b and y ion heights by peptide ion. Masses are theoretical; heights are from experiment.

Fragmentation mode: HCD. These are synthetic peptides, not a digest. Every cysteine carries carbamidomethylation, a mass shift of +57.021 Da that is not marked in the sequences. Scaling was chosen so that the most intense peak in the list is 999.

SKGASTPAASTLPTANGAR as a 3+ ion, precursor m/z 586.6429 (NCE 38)
175.119 90 y1
216.134 40 b2
303.178 50 y3
315.166 40 b7^2+
343.683 100 y7^2+
350.685 40 b8^2+
386.203 20 b9^2+
417.220 40 y4
488.258 110 y5
532.273 90 b6
589.305 160 y6
686.358 999 y7
700.362 130 b8
743.386 80 y16^2+
771.400 80 b9
799.442 80 y8
858.432 50 b10
959.479 60 b11

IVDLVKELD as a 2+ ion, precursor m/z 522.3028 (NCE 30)
134.045 220 y1
213.160 509 b2
328.187 400 b3
504.266 420 y4
603.335 280 y5
716.419 200 y6
797.477 120 b7
831.446 999 y7
930.514 260 y8

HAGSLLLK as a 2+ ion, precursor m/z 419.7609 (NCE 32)
147.113 849 y1
209.103 659 b2
260.197 430 y2
266.125 80 b3
353.157 250 b4
373.281 90 y3
466.241 889 b5
579.325 999 b6
630.419 230 y6
692.409 120 b7
701.456 330 y7

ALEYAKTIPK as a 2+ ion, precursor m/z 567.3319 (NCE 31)
147.113 120 y1
185.128 599 b2
244.166 999 y2
314.171 260 b3
357.250 60 y3
410.750 100 y7^2+
458.297 80 y4
475.271 320 y8^2+
477.234 70 b4
531.813 240 y9^2+
548.271 40 b5
586.392 130 y5
657.429 330 y6
676.366 20 b6
777.414 140 b7
820.493 549 y7
890.498 160 b8
949.535 669 y8

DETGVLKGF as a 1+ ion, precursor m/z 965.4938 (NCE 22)
346.124 40 b3
351.203 699 y3
403.146 180 b4
464.287 609 y4
502.214 899 b5
563.355 50 y5
615.298 999 b6
620.377 120 y6
721.424 430 y7
743.393 480 b7
800.415 579 b8
850.467 330 y8

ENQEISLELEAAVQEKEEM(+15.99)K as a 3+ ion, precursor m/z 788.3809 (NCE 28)
147.113 40 y1
244.093 50 b2
294.148 50 y2
372.151 70 b3
423.191 50 y3
501.194 80 b4
552.233 40 y4
554.271 40 y9^2+
589.790 30 y10^2+
614.278 40 b5
654.311 70 y11^2+
680.328 50 y5
710.853 130 y12^2+
775.374 230 y13^2+
809.371 40 y6
831.916 180 y14^2+
875.432 999 y15^2+
931.974 500 y16^2+
937.430 80 y7
996.496 230 y17^2+
1036.498 60 y8
1060.525 100 y18^2+
1107.535 70 y9
1178.572 60 y10
1307.615 30 y11
1420.699 10 y12

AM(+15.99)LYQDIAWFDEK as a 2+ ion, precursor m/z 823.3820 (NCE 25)
147.113 60 y1
219.080 999 b2
276.155 150 y2
332.164 769 b3
391.182 250 y3
495.227 220 b4
538.251 509 y4
576.272 30 y9^2+
623.286 100 b5
657.804 30 y10^2+
714.346 80 y11^2+
724.330 450 y5
738.313 110 b6
787.863 80 y12^2+
795.367 589 y6
851.397 120 b7
908.451 230 y7
922.434 130 b8
1023.478 500 y8
1108.513 90 b9
1151.537 639 y9
1255.582 40 b10
1314.600 719 y10
1427.684 749 y11
1499.651 20 b12

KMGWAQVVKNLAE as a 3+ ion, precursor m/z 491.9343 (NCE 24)
148.060 999 y1
219.098 170 y2
260.143 20 b2
287.644 30 b5^2+
317.164 10 b3
337.198 70 y6^2+
351.673 160 b6^2+
386.732 40 y7^2+
401.207 60 b7^2+
446.225 20 y4
450.761 20 y8^2+
503.243 80 b4
514.789 60 b9^2+
571.811 290 b10^2+
607.830 30 y11^2+
628.353 619 b11^2+
663.871 619 b12^2+
673.388 400 y6
702.339 330 b6
772.456 210 y7
801.408 160 b7
900.476 170 b8
1028.571 30 b9

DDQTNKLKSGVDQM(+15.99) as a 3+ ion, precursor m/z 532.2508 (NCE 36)
166.053 999 y1
231.061 350 b2
294.112 40 y2
359.120 130 b3
409.139 20 y3
460.167 80 b4
515.762 30 b9^2+
544.273 40 b10^2+
574.210 20 b5
593.807 60 b11^2+
618.816 10 y11^2+
651.320 240 b12^2+
702.305 20 b6
715.350 30 b13^2+
780.356 10 y7
815.389 80 b7

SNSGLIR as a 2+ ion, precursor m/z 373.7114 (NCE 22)
175.119 140 y1
202.082 400 b2
273.174 20 y5^2+
288.203 250 y2
289.114 50 b3
330.195 30 y6^2+
401.287 200 y3
458.309 350 y4
545.341 999 y5
659.383 50 y6

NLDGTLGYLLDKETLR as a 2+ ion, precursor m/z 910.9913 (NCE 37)
175.119 220 y1
228.134 450 b2
288.203 70 y2
343.161 130 b3
389.251 200 y3
400.183 50 b4
494.295 30 y8^2+
501.230 70 b5
518.293 110 y4
575.827 30 y9^2+
604.338 90 y10^2+
614.314 10 b6
646.388 999 y5
660.880 70 y11^2+
711.404 20 y12^2+
739.914 40 y13^2+
761.415 330 y6
797.428 20 y14^2+
874.499 410 y7
987.583 460 y8
1150.647 260 y9
1207.668 959 y10
1320.752 350 y11
1421.800 80 y12
1478.821 210 y13
1593.848 210 y14

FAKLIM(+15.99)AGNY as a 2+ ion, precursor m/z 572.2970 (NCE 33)
182.081 999 y1
219.113 340 b2
296.124 350 y2
347.208 280 b3
353.146 70 y3
360.709 330 b6^2+
396.228 180 b7^2+
424.183 80 y4
424.739 110 b8^2+
460.292 889 b4
481.760 50 b9^2+
571.218 120 y5
573.376 759 b5
720.411 430 b6
791.448 220 b7
848.470 250 b8
925.481 240 y8
962.513 300 b9
996.518 80 y9

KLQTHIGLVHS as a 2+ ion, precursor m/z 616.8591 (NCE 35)
106.050 50 y1
242.186 70 b2
243.109 999 y2
342.177 100 y3
370.245 90 b3
381.716 30 y7^2+
389.732 120 b7^2+
446.274 120 b8^2+
455.261 20 y4
471.293 30 b4
495.808 50 b9^2+
496.270 40 y9^2+
512.283 200 y5
552.812 50 y10^2+
564.338 150 b10^2+
608.352 210 b5
625.367 100 y6
721.436 120 b6
762.426 100 y7
778.457 70 b7
863.473 100 y8
891.541 190 b8
990.609 300 b9
1104.616 50 y10